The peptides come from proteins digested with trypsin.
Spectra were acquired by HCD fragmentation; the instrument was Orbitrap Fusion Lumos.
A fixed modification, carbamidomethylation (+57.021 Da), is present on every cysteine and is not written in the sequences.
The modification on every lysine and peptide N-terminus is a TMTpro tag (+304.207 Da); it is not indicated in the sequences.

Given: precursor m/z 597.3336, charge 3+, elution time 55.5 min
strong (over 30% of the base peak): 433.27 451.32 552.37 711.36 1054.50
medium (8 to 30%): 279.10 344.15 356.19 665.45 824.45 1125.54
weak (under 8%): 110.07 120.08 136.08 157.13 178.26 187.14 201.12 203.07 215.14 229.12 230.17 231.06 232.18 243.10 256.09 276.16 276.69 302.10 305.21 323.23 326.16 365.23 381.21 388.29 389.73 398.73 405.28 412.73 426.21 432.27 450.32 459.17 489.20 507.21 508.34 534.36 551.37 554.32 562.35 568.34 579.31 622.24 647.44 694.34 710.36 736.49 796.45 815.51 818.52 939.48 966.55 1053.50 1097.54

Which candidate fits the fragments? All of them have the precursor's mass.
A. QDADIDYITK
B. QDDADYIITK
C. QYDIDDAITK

QYDIDDAITK, candidate C. Count of matched b and y ions: 6 for A, 6 for B and 12 for C.

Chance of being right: 99%
Peaks accounted for: 451.32 y1 | 552.37 y2 | 276.69 y2++ | 665.45 y3 | 736.49 y4 | 966.55 y6 | 433.27 b1 | 711.36 b3 | 824.45 b4 | 939.48 b5 | 1054.50 b6 | 1125.54 b7 | 534.36 y2-H2O | 647.44 y3-H2O | 579.31 b2-NH3 | 694.34 b3-NH3 | 405.28 a1 | 568.34 a2 | 796.45 a4 | 1097.54 a7 | 187.14 IT-CO internal | 201.12 DI-CO internal | 203.07 DD-CO internal | 215.14 IT internal | 229.12 DI internal | 231.06 DD internal | 279.10 YD internal | 302.10 DDA internal | 344.15 DID internal | 459.17 DIDD internal | 507.21 YDID internal | 136.08 imm(Y) | 305.21 cleaved tag